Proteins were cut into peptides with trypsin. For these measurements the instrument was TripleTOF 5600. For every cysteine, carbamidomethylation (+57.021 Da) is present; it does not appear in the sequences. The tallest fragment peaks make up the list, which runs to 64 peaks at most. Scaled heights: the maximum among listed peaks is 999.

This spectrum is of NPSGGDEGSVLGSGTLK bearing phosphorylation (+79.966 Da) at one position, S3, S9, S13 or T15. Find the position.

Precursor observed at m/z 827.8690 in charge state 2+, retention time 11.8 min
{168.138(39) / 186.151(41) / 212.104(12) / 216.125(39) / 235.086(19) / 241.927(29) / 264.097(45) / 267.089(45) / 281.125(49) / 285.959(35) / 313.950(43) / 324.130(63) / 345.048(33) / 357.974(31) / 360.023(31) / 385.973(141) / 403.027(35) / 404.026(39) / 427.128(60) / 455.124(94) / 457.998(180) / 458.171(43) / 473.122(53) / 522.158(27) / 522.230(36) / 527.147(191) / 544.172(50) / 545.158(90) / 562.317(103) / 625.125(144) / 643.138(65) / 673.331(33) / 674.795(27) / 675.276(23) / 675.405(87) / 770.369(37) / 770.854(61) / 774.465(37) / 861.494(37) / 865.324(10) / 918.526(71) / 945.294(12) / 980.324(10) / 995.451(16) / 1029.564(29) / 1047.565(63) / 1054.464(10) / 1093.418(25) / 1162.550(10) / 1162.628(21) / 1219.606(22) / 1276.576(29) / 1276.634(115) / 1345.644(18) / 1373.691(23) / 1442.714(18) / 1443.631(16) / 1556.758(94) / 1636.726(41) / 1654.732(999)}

With the modification at S3, the peptide reads NPS[Phospho]GGDEGSVLGSGTLK. For y10 at 918.526, y11 at 1047.565 and y14 at 1276.634, S3 gives a match and placement on S9 gives none. S3 fits y6 at 562.317, y7 at 675.405 and y14 at 1276.634; the alternative, S13, fails to. A modification at S3 accounts for y6 at 562.317, y7 at 675.405 and y14 at 1276.634, whereas one at T15 does not.

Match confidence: very high, 99%
Peaks accounted for: 212.104 is b2, 281.125 is b3-H3PO4, 562.317 is y6, 673.331 is y15-H3PO4++, 675.405 is y7, 770.854 is y16++, 774.465 is y8, 861.494 is y9, 918.526 is y10, 980.324 is b10, 995.451 is b11-H3PO4, 1029.564 is y11-H2O, 1047.565 is y11, 1093.418 is b11, 1219.606 is y13, 1276.634 is y14, 1345.644 is y15-H3PO4, 1442.714 is y16-H3PO4, 1443.631 is y15, 1654.732 is p